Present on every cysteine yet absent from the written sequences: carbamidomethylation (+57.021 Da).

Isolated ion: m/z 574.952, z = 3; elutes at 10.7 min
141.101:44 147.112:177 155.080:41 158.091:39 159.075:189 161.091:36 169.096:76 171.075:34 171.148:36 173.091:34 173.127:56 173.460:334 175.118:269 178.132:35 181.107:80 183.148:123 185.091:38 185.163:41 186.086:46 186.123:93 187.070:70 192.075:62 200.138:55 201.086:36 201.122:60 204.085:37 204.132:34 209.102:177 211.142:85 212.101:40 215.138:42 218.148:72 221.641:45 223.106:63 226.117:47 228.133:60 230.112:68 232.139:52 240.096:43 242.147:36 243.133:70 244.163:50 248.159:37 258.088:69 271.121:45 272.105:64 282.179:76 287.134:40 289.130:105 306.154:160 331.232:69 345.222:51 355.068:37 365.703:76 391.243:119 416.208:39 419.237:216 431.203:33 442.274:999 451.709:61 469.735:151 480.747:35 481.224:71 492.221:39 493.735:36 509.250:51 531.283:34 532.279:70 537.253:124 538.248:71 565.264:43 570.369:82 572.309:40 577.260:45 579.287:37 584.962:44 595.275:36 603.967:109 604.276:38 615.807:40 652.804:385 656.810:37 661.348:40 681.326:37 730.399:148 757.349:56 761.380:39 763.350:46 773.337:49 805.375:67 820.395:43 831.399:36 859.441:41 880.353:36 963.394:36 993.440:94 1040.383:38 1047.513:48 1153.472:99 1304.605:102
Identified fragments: {"y1 +R": 175.118, "y3 +AV": 345.222, "y4 +P": 442.274, "y4^2": 221.641, "y5 +K": 570.369, "y6 +C": 730.399, "y6^2": 365.703, "y7 +E": 859.441, "y8^2 +T": 480.747, "y9 +S": 1047.513, "y10^2 +C": 604.276, "y11 +P": 1304.605, "y11^2": 652.804, "y12^3 +H": 481.224, "y14^2 +PA": 805.375, "y14^3": 537.253, "b2 +LP": 211.142, "b3 +A": 282.179, "b4 +H": 419.237, "b7 +PCS": 763.350, "b9 +TE": 993.440, "b10 +C": 1153.472, "y1-NH3": 158.091, "y10-H2O^2": 595.275, "a2": 183.148, "a4": 391.243, "int. PA-CO": 141.101, "int. PA": 169.096, "int. AH-CO": 181.107, "int. AH": 209.102, "int. PC": 258.088, "int. CK": 289.130, "int. PAH": 306.154}
Best candidate: LPAHPCSTECKPAVR
Match probability: 0.99
PTMs: only the fixed ones | Formula: C72H119N23O22S2 | Theoretical neutral mass: 1721.8341 Da | Explained intensity: 52% | Bond coverage: 13 of 14 | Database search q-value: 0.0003

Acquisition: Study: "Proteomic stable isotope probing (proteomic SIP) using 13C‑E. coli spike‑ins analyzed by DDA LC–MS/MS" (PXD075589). Sample conditions: organism: mouse gut microbiome with Escherichia coli spike-in; material: feces peptides spiked with E. coli peptides; treatment: 13C-labeled E. coli peptide spike-in; dose: 50 atom% 13C. The proteins had been digested by trypsin. Setup: Orbitrap Fusion, HCD.